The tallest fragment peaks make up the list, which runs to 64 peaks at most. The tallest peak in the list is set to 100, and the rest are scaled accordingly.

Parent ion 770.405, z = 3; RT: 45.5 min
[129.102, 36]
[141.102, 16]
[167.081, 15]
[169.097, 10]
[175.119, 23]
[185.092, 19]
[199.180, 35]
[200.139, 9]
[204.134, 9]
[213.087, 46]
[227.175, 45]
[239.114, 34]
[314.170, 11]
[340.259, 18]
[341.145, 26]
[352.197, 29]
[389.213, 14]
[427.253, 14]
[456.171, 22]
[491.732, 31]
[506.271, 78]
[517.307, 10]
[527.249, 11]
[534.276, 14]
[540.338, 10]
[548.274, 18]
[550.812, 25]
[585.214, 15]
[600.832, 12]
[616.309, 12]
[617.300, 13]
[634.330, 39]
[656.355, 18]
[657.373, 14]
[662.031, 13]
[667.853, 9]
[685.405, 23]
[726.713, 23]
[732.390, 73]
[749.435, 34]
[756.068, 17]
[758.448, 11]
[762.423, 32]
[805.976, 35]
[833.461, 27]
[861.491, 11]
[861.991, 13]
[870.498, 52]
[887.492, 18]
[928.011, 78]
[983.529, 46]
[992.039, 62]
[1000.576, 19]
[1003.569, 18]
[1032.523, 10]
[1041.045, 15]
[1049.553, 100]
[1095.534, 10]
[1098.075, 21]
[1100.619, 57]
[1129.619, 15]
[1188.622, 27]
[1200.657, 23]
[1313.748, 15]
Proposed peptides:
* [Carbamyl]-APDQDEIQRLPGLAKQPSFR, probability 99%
Mods: carbamylation on the N-terminus; Elemental formula: C100H161N31O32; Matched intensity: 62%; Species: Homo sapiens; Measured neutral mass: 2308.193 Da
Interpreted peaks:
m/z 167.08: internal PS-H2O
m/z 175.12: y1
m/z 185.09: internal PS
m/z 200.14: internal AK
m/z 213.09: internal PD
m/z 341.15: internal PDQ
m/z 456.17: internal PDQD
m/z 506.27: y4
m/z 550.81: y10^2
m/z 585.21: internal PDQDE
m/z 617.30: y5-NH3
m/z 634.33: y5
m/z 685.41: y12^2
m/z 732.39: y19^3
m/z 749.44: y13^2
m/z 762.42: y6
m/z 805.98: y14^2
m/z 833.46: y7
m/z 861.49: y15-H2O^2
m/z 861.99: y15-NH3^2
m/z 870.50: y15^2
m/z 928.01: y16^2
m/z 983.53: y17-NH3^2
m/z 992.04: y17^2
m/z 1003.57: y9
m/z 1041.05: y18-NH3^2
m/z 1049.55: y18^2
m/z 1098.08: y19^2
m/z 1100.62: y10

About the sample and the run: Sample origin: Homo sapiens. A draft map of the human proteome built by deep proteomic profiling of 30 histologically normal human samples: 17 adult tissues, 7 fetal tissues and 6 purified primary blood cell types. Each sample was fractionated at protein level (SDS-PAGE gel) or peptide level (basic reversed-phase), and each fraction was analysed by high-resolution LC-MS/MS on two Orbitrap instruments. MS2 fragmentation method: HCD.